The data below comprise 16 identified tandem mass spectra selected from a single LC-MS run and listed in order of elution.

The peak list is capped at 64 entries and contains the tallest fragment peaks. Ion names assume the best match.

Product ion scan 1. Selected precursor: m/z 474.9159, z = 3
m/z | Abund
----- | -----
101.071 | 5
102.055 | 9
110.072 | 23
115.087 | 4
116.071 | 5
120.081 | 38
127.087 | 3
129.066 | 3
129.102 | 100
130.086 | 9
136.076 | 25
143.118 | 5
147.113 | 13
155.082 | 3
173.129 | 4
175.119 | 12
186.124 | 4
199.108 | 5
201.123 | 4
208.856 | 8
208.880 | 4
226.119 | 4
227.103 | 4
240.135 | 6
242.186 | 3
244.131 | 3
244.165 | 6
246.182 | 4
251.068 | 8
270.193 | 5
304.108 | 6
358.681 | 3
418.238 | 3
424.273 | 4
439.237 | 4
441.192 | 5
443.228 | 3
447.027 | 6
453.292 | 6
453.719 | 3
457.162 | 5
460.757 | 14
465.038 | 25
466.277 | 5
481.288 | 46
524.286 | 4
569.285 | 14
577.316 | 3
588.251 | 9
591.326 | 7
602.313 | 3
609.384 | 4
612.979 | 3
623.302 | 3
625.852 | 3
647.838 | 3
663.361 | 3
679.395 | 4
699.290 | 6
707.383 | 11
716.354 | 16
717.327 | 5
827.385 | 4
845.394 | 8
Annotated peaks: y(1)-H2O 129.102 | b(5) 481.288 | imm F 120.081 | imm Y 136.076 | y(5) 716.354 | y(4) 569.285 | y(1) 147.113 | b(3)-H2O 2+ 175.119 | b(7) 707.383 | y(1)-NH3 130.086 | imm E 102.055 | y(6) 845.394 | a(5) 453.292 | b(2) 270.193 | y(3) 466.277 | y(6)-H2O 827.385 | b(2)-NH3 2+ 127.087 | y(5) 2+ 358.681
Best candidate: RIPGGPEFCYRK - 0.90
From protein: Uncharacterized protein (pdam_00002946, A0A3M6U8U5)

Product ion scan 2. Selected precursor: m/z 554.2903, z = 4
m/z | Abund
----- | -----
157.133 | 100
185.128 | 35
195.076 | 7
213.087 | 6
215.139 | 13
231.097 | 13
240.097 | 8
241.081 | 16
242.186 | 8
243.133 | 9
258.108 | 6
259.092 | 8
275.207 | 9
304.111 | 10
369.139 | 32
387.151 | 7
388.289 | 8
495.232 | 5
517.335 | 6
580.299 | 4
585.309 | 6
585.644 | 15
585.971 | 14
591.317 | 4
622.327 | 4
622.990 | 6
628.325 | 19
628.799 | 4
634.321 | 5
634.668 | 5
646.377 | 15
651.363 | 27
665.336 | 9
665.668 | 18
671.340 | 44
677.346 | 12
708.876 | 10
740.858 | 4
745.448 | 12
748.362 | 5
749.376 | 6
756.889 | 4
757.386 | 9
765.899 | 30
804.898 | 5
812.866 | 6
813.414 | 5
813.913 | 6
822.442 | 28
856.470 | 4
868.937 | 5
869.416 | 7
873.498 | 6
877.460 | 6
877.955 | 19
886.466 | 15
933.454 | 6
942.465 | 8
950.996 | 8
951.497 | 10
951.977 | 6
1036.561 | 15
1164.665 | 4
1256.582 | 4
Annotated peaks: a(2) 157.133 | b(2) 185.128 | internal-EEQ-H2O 369.139 | y(12) 2+ 765.899 | y(13) 2+ 822.442 | y(10) 2+ 651.363 | y(14)-NH3 2+ 877.955 | internal-EE-H2O 241.081 | y(14) 2+ 886.466 | y(8) 1036.561 | y(5) 646.377 | internal-EE-CO 231.097 | internal-LE-CO 215.139 | y(16) 3+ 677.346 | y(6) 745.448 | y(11) 2+ 708.876 | y(15) 2+ isotope 951.497 | y(2) 275.207 | y(12)-NH3 2+ 757.386 | internal-LE 243.133 | internal-LK 242.186 | y(15)-NH3 2+ 942.465 | y(15) 2+ 950.996 | internal-EE 259.092 | internal-EQ-H2O 240.097 | y(3) 388.289 | internal-EEQ 387.151 | y(13)-NH3 2+ 813.913 | y(7) 873.498 | y(4) 517.335 | y(14)-H2O 2+ 877.460 | internal-EQ 258.108 | internal-NDHK 495.232 | y(15) 3+ 634.321 | y(9) 1164.665 | y(12)-H2O 2+ 756.889 | y(14) 3+ 591.317 | y(7)-NH3 856.470
Best candidate: ALEEQLNDHKYQVEELKK - 0.99
Mods: none
Intensity explained: 70%
From protein: Myosin motor domain-containing protein (pdam_00004233, A0A3M6UH47)

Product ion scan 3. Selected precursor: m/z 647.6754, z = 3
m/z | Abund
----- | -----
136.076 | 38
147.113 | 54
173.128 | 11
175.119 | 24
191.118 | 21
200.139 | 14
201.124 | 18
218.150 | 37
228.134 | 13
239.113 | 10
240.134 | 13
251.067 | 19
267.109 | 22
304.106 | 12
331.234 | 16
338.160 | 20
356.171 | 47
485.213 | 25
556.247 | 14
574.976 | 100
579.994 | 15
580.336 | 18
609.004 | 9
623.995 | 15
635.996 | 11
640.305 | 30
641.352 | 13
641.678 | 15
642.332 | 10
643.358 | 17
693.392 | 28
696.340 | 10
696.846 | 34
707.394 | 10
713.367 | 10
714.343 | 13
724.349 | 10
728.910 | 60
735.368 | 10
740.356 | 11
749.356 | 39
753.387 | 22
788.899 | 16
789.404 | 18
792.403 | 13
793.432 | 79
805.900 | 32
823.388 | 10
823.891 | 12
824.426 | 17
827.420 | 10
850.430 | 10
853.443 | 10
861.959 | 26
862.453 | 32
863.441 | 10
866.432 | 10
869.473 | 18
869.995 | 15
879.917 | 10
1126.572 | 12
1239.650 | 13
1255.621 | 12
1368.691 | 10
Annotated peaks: y(16) 3+ 574.976 | y(15) 2+ 793.432 | y(14) 2+ 728.910 | y(1) 147.113 | b(3) 356.171 | b(14) 2+ 749.356 | y(2) 218.150 | b(15) 2+ 805.900 | y(13) 2+ 693.392 | y(16) 2+ 861.959 | b(4) 485.213 | internal-HE 267.109 | a(2) 191.118 | b(3)-H2O 338.160 | y(2)-NH3 201.124 | y(3) 331.234 | precursor-H2O 3+ 641.678 | y(17) 3+ 623.995 | b(5) 556.247 | y(2)-H2O 200.139 | b(14)-H2O 2+ 740.356 | b(16)-H2O 2+ 853.443 | internal-HE-CO 239.113
Best candidate: AFHEASVSQDRPTAILAK - 0.90
Mods: none
Intensity explained: 54%

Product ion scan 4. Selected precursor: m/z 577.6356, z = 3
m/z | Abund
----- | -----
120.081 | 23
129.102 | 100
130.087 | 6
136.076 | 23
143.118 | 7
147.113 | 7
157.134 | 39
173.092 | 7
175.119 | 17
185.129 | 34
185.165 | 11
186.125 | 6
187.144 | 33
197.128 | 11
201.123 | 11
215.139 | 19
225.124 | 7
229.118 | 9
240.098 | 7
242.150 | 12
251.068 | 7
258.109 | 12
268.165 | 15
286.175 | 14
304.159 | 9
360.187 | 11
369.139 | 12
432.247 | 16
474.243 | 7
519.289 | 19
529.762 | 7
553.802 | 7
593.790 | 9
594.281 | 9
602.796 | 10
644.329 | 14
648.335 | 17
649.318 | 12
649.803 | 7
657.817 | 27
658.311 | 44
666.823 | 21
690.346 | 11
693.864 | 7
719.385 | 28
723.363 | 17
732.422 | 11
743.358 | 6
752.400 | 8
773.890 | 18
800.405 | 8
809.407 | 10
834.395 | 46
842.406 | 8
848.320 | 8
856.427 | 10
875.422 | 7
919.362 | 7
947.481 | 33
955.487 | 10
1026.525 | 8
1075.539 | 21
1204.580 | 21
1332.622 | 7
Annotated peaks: y(7) 834.395 | y(11)-NH3 2+ 658.311 | a(2) 157.134 | b(2) 185.129 | y(8) 947.481 | internal-TL-CO 187.144 | y(11)-H2O 2+ 657.817 | y(9) 1075.539 | y(10) 1204.580 | y(11) 2+ 666.823 | internal-TL 215.139 | y(4) 519.289 | y(13) 2+ 773.890 | y(12) 2+ 723.363 | y(5) 648.335 | y(1) 175.119 | b(3)-H2O 268.165 | b(3) 286.175 | internal-QE 258.109 | internal-LQ 242.150 | y(6) 2+ 360.187 | internal-LD-CO 201.123 | internal-TL-H2O 197.128 | y(10) 2+ 602.796 | y(14) 2+ 809.407 | y(10)-H2O 2+ 593.790 | y(2) 304.159 | y(10)-NH3 2+ 594.281 | internal-LD 229.118 | y(14)-H2O 2+ 800.405 | internal-QE-H2O 240.098 | y(8) 2+ 474.243 | internal-AT 173.092 | y(9)-NH3 2+ 529.762
Best candidate: LATLQEQLDAESKER - 0.99
Mods: none
Intensity explained: 60%

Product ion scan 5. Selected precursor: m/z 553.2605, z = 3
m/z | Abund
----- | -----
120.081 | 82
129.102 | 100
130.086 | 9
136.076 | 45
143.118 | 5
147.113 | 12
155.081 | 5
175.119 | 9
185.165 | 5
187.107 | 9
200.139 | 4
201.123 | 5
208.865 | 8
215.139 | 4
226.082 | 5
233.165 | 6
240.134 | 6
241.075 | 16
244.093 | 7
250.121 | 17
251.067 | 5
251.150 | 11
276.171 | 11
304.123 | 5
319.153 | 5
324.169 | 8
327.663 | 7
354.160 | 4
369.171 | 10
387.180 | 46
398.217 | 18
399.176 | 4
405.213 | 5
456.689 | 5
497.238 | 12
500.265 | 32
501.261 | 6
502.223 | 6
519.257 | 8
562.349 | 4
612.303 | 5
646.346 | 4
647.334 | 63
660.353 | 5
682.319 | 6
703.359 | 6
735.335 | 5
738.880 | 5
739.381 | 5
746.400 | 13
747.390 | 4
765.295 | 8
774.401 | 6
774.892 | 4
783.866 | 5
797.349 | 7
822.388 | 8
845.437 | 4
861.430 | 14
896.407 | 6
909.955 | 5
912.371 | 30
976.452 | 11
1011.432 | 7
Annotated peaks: y(1)-H2O 129.102 | imm F 120.081 | y(5) 647.334 | y(3) 387.180 | imm Y 136.076 | y(4) 500.265 | b(7) 912.371 | internal-FIH 398.217 | y(2) 250.121 | internal-HC 241.075 | y(7) 861.430 | y(6) 746.400 | y(1) 147.113 | b(2) 276.171 | y(8) 976.452 | internal-IH 251.150 | y(3)-H2O 369.171 | y(1)-NH3 130.086 | y(5) 2+ 324.169 | b(4) 519.257 | internal-EN 244.093 | b(8) 1011.432 | b(6) 797.349 | b(4)-NH3 502.223 | b(5) 682.319 | b(7) 2+ 456.689 | internal-EN-H2O 226.082 | b(3) 405.213 | internal-IHC 354.160 | b(6) 2+ 399.176
Best candidate: FKENYDDVFIHCK - 0.90
From protein: CUB and zona pellucida-like domain-containing protein 1 (PMEA_00024742, A0AAU9XKK1)

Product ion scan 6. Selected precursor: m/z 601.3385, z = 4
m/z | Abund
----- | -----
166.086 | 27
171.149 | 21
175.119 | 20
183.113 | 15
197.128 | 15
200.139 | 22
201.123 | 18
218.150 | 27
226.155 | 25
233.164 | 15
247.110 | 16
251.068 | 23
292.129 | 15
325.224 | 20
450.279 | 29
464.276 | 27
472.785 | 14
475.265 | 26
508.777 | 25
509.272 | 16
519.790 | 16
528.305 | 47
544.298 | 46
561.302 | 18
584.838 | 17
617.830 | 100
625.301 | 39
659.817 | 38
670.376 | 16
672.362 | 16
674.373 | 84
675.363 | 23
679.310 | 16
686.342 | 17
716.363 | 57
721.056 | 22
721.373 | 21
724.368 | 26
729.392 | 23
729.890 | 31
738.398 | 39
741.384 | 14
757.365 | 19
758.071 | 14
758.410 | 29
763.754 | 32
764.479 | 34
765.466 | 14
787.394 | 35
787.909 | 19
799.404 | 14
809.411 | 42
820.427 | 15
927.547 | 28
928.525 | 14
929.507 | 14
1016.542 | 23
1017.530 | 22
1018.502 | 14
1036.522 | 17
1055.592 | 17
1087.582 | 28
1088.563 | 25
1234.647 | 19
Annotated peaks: y(11) 2+ 617.830 | y(12) 2+ 674.373 | b(9) 2+ 528.305 | y(10) 2+ 544.298 | y(13) 2+ 738.398 | b(7) 764.479 | y(20) 3+ 763.754 | y(13)-NH3 2+ 729.890 | b(8) 927.547 | y(10) 1087.582 | y(2) 218.150 | b(8) 2+ 464.276 | y(9) 2+ 508.777 | y(9) 1016.542 | y(13)-H2O 2+ 729.392 | y(2)-H2O 200.139 | y(19) 3+ 721.056 | y(11) 1234.647 | y(2)-NH3 201.123 | b(10) 2+ 584.838 | b(9) 1055.592 | b(9)-NH3 2+ 519.790 | internal-YQ 292.129 | y(8) 929.507
Best candidate: IKRPPTAYQLFASANREQLAK - 0.99
Mods: none
Intensity explained: 46%

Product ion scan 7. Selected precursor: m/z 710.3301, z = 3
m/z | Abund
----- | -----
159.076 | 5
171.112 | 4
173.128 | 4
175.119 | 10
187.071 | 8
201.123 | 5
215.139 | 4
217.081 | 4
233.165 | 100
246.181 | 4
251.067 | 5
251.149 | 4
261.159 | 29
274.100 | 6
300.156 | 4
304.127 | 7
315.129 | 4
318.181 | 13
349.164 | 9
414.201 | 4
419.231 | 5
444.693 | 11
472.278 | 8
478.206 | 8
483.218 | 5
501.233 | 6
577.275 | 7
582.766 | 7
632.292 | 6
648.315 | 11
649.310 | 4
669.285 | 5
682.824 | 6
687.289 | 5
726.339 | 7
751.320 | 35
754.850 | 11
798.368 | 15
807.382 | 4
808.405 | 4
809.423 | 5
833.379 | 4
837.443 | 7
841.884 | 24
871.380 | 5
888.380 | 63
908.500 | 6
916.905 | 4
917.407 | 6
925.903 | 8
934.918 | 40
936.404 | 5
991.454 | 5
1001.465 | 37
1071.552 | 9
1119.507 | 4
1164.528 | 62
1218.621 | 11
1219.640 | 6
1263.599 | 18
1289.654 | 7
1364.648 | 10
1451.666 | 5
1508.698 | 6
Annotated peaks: a(2) 233.165 | y(8) 888.380 | y(10) 1164.528 | y(18) 2+ 934.918 | y(9) 1001.465 | y(7) 751.320 | b(2) 261.159 | y(16) 2+ 841.884 | y(11) 1263.599 | y(15) 2+ 798.368 | b(3) 318.181 | y(6) 648.315 | y(14) 2+ 754.850 | y(8) 2+ 444.693 | y(12) 1364.648 | y(1) 175.119 | y(3) 349.164 | y(4) 478.206 | internal-GE 187.071 | y(18)-H2O 2+ 925.903 | y(10) 2+ 582.766 | y(13) 2+ 726.339 | y(5) 577.275 | y(9) 2+ 501.233 | y(11) 2+ 632.292 | y(12) 2+ 682.824 | y(14) 1508.698 | internal-GES 274.100 | y(13) 1451.666 | internal-TV 201.123 | y(19) 2+ 991.454 | internal-GE-CO 159.076 | internal-TV-CO 173.128 | internal-LG 171.112 | y(16)-NH3 2+ 833.379 | internal-LGE 300.156 | internal-LH 251.149 | internal-ES 217.081
Best candidate: FLGESSGSTVYLHCAVEACR - 0.90

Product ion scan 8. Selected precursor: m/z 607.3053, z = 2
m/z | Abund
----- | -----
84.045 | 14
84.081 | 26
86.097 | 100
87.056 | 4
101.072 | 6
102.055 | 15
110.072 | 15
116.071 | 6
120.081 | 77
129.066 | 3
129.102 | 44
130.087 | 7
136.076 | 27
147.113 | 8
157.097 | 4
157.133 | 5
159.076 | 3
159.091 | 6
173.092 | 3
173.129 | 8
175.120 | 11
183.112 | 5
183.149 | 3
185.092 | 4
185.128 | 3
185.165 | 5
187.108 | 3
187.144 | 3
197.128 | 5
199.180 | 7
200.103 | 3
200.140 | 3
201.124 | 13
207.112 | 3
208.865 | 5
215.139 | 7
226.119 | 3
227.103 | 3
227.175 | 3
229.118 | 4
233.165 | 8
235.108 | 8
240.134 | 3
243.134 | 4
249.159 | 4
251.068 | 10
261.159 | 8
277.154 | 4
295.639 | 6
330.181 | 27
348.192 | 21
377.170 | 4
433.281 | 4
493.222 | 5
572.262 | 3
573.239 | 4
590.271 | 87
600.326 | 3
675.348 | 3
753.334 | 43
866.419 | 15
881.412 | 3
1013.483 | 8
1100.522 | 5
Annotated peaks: imm L/I 86.097 | y(6) 590.271 | imm F 120.081 | y(7) 753.334 | imm Y 136.076 | b(3)-H2O 330.181 | b(3) 348.192 | y(8) 866.419 | b(2) 201.124 | y(1) 175.120 | internal-FL 261.159 | internal-FL-CO 233.165 | y(9) 1013.483 | a(2) 173.129 | internal-SF 235.108 | y(6) 2+ 295.639 | y(10) 1100.522 | b(2)-H2O 183.112 | y(5) 493.222 | y(6)-NH3 573.239 | y(7) 2+ 377.170 | internal-LY 277.154 | internal-LY-CO 249.159 | internal-SF-CO 207.112 | internal-AS 159.076 | y(6)-H2O 572.262
Best candidate: LSFLYPASCGR - 0.90
From protein: Thioredoxin domain-containing protein (pdam_00009060, A0A3M6T9B1)

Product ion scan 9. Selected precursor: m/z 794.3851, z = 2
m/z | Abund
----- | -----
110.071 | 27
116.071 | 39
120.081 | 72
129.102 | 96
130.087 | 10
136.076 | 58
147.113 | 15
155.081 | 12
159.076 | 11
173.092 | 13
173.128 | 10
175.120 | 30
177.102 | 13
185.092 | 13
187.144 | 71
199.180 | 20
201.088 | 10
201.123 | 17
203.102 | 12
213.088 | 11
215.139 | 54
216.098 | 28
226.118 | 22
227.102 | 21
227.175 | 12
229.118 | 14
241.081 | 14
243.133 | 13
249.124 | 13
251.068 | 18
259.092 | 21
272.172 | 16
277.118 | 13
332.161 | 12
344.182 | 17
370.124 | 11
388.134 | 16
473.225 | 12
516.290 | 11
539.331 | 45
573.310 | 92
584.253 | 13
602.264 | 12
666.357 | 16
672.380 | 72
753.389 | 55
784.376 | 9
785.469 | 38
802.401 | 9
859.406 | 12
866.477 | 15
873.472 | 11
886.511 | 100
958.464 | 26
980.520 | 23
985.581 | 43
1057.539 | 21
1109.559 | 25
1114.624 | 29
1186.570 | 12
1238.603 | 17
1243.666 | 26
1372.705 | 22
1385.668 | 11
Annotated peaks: imm F 120.081 | imm Y 136.076 | y(6) 753.389 | y(1) 175.120 | y(9) 1109.559 | y(8) 980.520 | y(10) 1238.603 | y(5) 666.357 | y(7) 866.477 | b(2)-H2O 185.092 | b(3)-H2O 332.161 | b(2) 203.102 | y(11) 1385.668
Best candidate: TTFEENISSYLQR - 0.99
Mods: none
Intensity explained: 22%
From protein: Uncharacterized protein (PMEA_00033781, A0AAU9W4K4)
Likely co-fragmented peptide: TLEEEVTLVGNNLR, charge 2, m/z 793.92; its peaks: b(2) 215.139 | b(3) 344.182 | b(4) 473.225 | y(4) 516.290 | y(5) 573.310 | b(5) 602.264 | y(6) 672.380 | y(7) 785.469 | y(8) 886.511 | y(9) 985.581 | y(10) 1114.624 | y(11) 1243.666 | y(12) 1372.705

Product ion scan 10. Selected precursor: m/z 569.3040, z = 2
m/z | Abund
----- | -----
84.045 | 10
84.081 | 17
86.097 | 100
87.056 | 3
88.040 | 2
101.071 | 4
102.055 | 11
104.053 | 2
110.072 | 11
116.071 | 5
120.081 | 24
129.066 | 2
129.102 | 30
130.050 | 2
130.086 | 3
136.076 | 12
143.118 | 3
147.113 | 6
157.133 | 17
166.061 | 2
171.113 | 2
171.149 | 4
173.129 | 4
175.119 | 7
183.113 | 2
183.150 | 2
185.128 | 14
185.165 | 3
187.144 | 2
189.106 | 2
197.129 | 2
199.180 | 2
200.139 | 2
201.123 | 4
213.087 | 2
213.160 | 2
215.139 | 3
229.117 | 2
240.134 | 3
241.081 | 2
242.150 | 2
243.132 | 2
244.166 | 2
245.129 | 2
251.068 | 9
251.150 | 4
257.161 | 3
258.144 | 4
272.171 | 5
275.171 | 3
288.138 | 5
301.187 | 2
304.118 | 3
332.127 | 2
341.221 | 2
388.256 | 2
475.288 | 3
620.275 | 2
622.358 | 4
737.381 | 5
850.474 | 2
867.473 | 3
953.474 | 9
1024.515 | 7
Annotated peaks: imm L/I 86.097 | y(1)-H2O 129.102 | imm F 120.081 | imm K-NH3 84.081 | a(2) 157.133 | b(2) 185.128 | imm Q-NH3 84.045 | y(8) 953.474 | y(9) 1024.515 | y(1) 147.113 | b(3) 288.138 | y(6) 737.381 | y(5) 622.358 | imm Q 101.071 | internal-SL-CO 173.129 | internal-SL 201.123 | y(2)-NH3 258.144 | y(2) 275.171 | y(1)-NH3 130.086 | y(4) 475.288 | y(2)-H2O 257.161 | y(3) 388.256 | internal-SL-H2O 183.113 | internal-CLD 332.127 | y(7) 850.474 | imm D 88.040 | internal-LQ 242.150 | internal-LD 229.117
Best candidate: IACLDFSLQK - 0.90

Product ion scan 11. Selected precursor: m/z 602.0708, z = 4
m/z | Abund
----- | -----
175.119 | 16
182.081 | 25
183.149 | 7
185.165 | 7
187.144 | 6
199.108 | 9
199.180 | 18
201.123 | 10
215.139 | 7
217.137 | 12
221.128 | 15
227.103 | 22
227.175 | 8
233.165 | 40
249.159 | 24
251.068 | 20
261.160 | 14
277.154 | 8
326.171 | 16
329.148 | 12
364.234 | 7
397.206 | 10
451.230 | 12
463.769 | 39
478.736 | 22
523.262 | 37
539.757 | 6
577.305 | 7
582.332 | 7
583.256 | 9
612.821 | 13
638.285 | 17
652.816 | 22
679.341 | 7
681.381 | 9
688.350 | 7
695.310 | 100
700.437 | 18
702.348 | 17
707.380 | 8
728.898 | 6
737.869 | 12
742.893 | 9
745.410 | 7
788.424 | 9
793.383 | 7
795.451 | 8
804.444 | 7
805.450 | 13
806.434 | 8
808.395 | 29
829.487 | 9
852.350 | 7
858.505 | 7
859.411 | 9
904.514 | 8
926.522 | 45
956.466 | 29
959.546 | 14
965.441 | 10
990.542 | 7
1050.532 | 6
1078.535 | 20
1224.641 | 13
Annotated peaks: y(6) 695.310 | a(2) 233.165 | y(4) 523.262 | y(7) 808.395 | y(5) 638.285 | y(1) 175.119 | b(2) 261.160 | b(13) 2+ 742.893 | b(12) 2+ 707.380
Best candidate: FLPLHQKADSLYALIGDGQYR - 0.90
Mods: none
Intensity explained: 28%
From protein: TLDc domain-containing protein (pdam_00023883, A0A3M6TH16)

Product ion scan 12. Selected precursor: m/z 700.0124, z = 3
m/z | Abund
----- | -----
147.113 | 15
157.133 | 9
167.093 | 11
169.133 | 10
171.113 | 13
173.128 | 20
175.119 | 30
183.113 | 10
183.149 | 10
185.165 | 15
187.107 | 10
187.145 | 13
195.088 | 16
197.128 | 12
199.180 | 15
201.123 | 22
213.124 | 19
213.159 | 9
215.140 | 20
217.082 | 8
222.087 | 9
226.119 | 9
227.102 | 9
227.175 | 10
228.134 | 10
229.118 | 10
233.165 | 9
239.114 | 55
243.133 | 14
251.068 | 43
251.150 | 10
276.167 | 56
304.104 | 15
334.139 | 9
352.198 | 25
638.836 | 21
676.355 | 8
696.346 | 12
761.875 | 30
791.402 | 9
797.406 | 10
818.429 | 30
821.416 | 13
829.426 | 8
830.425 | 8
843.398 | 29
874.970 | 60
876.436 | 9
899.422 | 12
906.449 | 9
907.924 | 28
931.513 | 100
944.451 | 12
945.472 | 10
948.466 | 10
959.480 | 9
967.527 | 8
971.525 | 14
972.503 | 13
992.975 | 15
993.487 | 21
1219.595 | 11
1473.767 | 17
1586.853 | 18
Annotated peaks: y(1) 175.119 | y(12) 2+ 761.875 | y(13) 2+ 843.398 | y(14) 2+ 907.924 | y(10) 2+ 638.836 | y(16) 2+ 992.975 | b(2) 171.113 | y(11) 2+ 696.346
Best candidate: LGIEYMDINLDTYPERR - 0.99
Mods: none
Intensity explained: 16%

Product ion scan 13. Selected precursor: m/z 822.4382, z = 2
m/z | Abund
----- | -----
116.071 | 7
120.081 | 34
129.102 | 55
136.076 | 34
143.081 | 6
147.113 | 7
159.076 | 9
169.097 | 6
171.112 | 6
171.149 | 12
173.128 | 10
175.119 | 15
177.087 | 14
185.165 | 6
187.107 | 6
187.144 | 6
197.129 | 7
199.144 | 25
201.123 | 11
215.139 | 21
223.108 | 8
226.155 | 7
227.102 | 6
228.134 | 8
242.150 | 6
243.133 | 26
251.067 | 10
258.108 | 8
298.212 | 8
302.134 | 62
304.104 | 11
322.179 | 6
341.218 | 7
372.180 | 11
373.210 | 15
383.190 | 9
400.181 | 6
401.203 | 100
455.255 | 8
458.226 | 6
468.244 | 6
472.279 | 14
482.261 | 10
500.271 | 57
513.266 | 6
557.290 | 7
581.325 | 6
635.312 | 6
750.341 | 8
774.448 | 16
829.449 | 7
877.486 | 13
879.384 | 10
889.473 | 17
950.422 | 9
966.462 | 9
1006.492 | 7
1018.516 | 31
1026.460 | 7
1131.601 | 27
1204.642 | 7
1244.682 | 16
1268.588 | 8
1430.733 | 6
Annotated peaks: y(10) 1018.516 | y(11) 1131.601 | y(9) 889.473 | y(12) 1244.682 | y(8) 774.448 | y(1) 175.119 | b(6) 513.266 | b(2) 143.081 | b(5) 400.181
Best candidate: AAAGELLEDSGLSALAR - 0.90
Mods: none
Intensity explained: 15%

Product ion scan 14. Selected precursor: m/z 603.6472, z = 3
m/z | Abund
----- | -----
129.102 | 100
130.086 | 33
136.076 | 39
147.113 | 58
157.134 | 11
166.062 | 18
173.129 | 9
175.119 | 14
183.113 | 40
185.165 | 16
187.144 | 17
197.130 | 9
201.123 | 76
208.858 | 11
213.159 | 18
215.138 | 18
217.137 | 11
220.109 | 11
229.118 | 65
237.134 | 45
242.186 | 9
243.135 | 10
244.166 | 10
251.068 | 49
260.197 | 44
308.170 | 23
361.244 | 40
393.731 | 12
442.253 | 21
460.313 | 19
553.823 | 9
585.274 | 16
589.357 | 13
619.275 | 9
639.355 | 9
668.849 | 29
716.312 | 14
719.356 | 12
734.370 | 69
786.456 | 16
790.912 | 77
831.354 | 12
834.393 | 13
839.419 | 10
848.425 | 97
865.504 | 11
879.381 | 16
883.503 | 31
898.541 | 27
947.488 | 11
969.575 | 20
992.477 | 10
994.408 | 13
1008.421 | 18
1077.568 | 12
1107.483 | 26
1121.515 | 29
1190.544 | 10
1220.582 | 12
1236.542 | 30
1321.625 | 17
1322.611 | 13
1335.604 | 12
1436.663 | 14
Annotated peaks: y(1)-H2O 129.102 | y(14) 2+ 848.425 | y(13) 2+ 790.912 | a(2) 201.123 | y(12) 2+ 734.370 | b(2) 229.118 | y(1) 147.113 | y(2) 260.197 | y(3) 361.244 | imm Y 136.076 | y(1)-NH3 130.086 | y(11) 2+ 668.849 | y(4) 460.313 | internal-TL 215.138 | internal-TL-CO 187.144 | y(5) 589.357 | b(10) 1220.582 | y(7) 865.504 | internal-IE 243.135 | y(14)-H2O 2+ 839.419 | internal-TL-H2O 197.130 | y(2)-H2O 242.186
Best candidate: IDIMCRPDYIEVTLK - 0.90
From protein: CUB and zona pellucida-like domain-containing protein 1 (PMEA_00024742, A0AAU9XKK1)

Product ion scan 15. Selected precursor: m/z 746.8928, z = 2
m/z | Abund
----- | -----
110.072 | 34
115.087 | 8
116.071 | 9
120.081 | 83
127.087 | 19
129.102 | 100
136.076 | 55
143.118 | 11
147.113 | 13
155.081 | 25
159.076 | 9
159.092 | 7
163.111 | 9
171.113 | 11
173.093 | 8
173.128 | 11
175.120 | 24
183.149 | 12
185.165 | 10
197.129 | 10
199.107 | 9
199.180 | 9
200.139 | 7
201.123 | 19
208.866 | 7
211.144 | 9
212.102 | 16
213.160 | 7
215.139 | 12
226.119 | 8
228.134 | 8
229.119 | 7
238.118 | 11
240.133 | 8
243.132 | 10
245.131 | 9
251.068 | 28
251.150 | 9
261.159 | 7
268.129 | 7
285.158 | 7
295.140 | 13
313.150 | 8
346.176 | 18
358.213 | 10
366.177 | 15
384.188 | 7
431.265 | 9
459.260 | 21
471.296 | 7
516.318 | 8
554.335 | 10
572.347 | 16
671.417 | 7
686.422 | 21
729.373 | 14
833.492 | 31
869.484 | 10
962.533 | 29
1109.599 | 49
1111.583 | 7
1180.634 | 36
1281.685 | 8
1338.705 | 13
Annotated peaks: imm F 120.081 | y(9) 1109.599 | y(10) 1180.634 | y(7) 833.492 | y(8) 962.533 | b(2) 155.081 | y(1) 175.120 | y(6) 686.422 | a(2) 127.087 | b(3) 212.102 | b(5)-H2O 366.177 | y(12) 1338.705 | b(4)-H2O 295.140 | b(4) 313.150 | y(11) 1281.685 | y(4) 516.318 | a(4) 285.158 | b(5) 384.188
Best candidate: GPGTAFEFGIELVR - 0.99
Mods: none
Intensity explained: 39%

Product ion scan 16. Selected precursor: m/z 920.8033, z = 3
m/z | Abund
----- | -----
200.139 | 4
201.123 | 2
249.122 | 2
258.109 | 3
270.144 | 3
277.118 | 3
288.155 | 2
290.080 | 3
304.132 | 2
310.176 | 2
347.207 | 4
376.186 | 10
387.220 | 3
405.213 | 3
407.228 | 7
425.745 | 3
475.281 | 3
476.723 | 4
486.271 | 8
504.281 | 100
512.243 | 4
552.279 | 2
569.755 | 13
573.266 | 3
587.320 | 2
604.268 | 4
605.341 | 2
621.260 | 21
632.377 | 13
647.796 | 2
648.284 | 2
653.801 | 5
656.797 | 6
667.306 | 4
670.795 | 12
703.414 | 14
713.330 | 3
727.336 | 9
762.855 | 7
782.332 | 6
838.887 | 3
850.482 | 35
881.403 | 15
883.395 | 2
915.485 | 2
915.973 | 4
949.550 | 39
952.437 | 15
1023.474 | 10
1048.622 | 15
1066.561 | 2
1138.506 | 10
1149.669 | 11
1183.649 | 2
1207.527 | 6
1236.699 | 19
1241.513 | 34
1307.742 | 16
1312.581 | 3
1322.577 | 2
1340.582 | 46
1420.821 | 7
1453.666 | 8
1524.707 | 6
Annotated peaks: y(4) 504.281 | b(12) 1340.582 | y(8) 949.550 | y(7) 850.482 | b(11) 1241.513 | b(11) 2+ 621.260 | y(11) 1236.699 | y(12) 1307.742 | b(7) 881.403 | b(8) 952.437 | y(9) 1048.622 | y(6) 703.414 | y(5) 632.377 | b(10) 2+ 569.755 | b(12) 2+ 670.795 | y(10) 1149.669 | b(10) 1138.506 | b(9) 1023.474 | b(13) 2+ 727.336 | y(4)-H2O 486.271 | b(13) 1453.666 | y(3) 407.228 | y(13) 1420.821 | b(14) 2+ 762.855 | b(6) 782.332 | b(14) 1524.707 | b(8) 2+ 476.723 | b(5) 667.306 | b(9) 2+ 512.243 | internal-AK 200.139 | internal-FAK 347.207 | internal-AAD 258.109 | b(3) 405.213 | a(12) 1312.581 | internal-FE 277.118 | y(8) 2+ 475.281 | y(7) 2+ 425.745 | internal-STV-H2O 270.144 | internal-ADC 290.080 | internal-TV 201.123 | b(4) 552.279 | internal-FE-CO 249.122 | y(2) 310.176 | internal-STV 288.155 | b(12)-H2O 1322.577
Best candidate: KFEFDDVAADCVLASTVVFAKPPYK - 0.90
From protein: Uncharacterized protein (pdam_00002946, A0A3M6U8U5)

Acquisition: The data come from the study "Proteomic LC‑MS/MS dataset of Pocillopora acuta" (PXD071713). The sample under study is from Pocillopora acuta. The sample: material: whole larvae (pool of 10); time: planula larva. Digest: trypsin. Instrument and fragmentation method: Q Exactive HF, HCD.